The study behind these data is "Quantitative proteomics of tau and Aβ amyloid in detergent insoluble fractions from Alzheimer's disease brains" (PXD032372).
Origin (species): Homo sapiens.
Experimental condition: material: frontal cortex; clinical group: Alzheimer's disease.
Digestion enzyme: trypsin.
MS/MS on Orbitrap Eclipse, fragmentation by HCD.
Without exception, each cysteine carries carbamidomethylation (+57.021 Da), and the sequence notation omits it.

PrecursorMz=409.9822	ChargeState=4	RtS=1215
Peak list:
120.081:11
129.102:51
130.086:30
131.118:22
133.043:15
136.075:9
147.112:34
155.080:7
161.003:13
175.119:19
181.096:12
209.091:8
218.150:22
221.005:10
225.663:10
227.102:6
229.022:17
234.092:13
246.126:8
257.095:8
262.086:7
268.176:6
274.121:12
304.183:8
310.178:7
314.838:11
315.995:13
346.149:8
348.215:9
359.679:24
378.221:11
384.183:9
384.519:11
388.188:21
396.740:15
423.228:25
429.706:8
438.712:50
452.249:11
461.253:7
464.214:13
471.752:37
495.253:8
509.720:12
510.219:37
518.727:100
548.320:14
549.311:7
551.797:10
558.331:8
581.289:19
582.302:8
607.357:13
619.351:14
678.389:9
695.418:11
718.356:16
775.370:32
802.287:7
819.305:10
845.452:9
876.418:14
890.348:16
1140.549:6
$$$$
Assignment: KRPLEAPPEAGSTKR
Confidence in the match: probable, 90%
Modified residues: none
Formula: C70H121N23O22
Monoisotopic mass: 1635.9057 Da
Error: -3.6 ppm
Share of listed intensity explained: 20%
Bond coverage: 5 of 14
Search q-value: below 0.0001
Protein match: RNA-binding protein Nova-1 (NOVA1, P51513)
Protein positions: 27-41
Precursor neutral mass: 1635.900 Da
Assignments:
175.12 → y1+ +R
548.32 → y5+
619.35 → y6+ +A
310.18 → y6++
845.45 → y8+ +PE
423.23 → y8++
471.75 → y9++ +P
314.84 → y9+++
695.42 → b6+
348.22 → b6++
396.74 → b7++ +P
268.18 → b2-NH3+
607.36 → b5-NH3+
304.18 → b5-NH3++
678.39 → b6-NH3+